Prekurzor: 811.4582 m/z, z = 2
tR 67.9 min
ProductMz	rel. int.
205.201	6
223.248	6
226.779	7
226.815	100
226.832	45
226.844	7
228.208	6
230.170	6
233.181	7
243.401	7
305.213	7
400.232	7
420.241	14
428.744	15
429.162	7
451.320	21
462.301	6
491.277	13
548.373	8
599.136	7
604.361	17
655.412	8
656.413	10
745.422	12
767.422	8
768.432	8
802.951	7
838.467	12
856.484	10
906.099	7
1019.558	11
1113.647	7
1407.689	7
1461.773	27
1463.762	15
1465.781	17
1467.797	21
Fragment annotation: {"y1 +K[TMTpro]": 451.320, "y3 +GF": 655.412, "b1 +[TMTpro]-D": 420.241, "b2 +A": 491.277, "b3 +L": 604.361, "b4 +Y": 767.422, "b5 +A": 838.467, "p-NH3^2": 802.951, "cleaved tag": 305.213}
Candidate: [TMTpro]-DALYAEGFK[TMTpro], 99%
Explained intensity: 21%; Cleavages seen: 7 of 8; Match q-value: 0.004; Protein: HTH cro/C1-type domain-containing protein (Bd2786, Q6MJJ1); Taxon: Bdellovibrio bacteriovorus; Measured neutral mass: 1620.902 Da; Residues the ladder does not order: G7-F8

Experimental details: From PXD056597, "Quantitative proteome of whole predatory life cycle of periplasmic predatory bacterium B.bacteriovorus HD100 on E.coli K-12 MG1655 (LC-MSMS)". Organism of origin: Bdellovibrio bacteriovorus HD100. The sample: strain: HD100 and K-12 MG1655; material: cell pellet; genotype: wild type; medium: Ca/HEPES buffer. Digestion: trypsin. Data acquired on Orbitrap Fusion Lumos.